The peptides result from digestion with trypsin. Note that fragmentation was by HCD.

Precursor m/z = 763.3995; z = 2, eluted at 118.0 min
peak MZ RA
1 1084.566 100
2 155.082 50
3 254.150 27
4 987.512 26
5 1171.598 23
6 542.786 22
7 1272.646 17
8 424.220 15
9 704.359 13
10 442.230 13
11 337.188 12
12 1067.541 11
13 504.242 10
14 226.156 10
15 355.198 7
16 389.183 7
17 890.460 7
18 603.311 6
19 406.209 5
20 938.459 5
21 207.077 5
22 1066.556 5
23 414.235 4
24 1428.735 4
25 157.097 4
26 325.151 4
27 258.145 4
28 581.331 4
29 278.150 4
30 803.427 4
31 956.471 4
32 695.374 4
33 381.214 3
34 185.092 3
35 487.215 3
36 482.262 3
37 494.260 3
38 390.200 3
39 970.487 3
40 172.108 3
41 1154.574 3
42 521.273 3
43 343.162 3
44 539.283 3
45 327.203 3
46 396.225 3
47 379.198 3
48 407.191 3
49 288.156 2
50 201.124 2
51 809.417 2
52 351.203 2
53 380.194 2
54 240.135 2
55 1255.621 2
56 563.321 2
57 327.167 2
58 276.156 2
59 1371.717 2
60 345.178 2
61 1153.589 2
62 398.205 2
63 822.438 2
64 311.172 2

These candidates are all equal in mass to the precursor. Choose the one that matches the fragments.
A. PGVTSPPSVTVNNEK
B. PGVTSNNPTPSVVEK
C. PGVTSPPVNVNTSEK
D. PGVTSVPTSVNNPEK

Candidate A: PGVTSPPSVTVNNEK. b and y ions with a match: 21 for A, 11 for B, 15 for C and 12 for D.

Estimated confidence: 99%
Ion assignments:
155.082,b2
157.097,int GV
185.092,int SP
201.124,int VT
226.156,a3
254.150,b3
258.145,y2-H2O
276.156,y2
288.156,int VTS
327.203,a4
337.188,b4-H2O
345.178,int GVTS
355.198,b4
381.214,int PPSV
390.200,y3
414.235,a5
424.220,b5-H2O
442.230,b5
482.262,int PPSVT
487.215,y4-NH3
494.260,y9 2+
504.242,y4
521.273,b6-H2O
539.283,b6
542.786,y10 2+
581.331,int PPSVTV
603.311,y5
704.359,y6
803.427,y7
822.438,b9
890.460,y8
970.487,y9-NH3
987.512,y9
1066.556,y10-H2O
1067.541,y10-NH3
1084.566,y10
1153.589,y11-H2O
1154.574,y11-NH3
1171.598,y11
1255.621,y12-NH3
1272.646,y12
1371.717,y13
1428.735,y14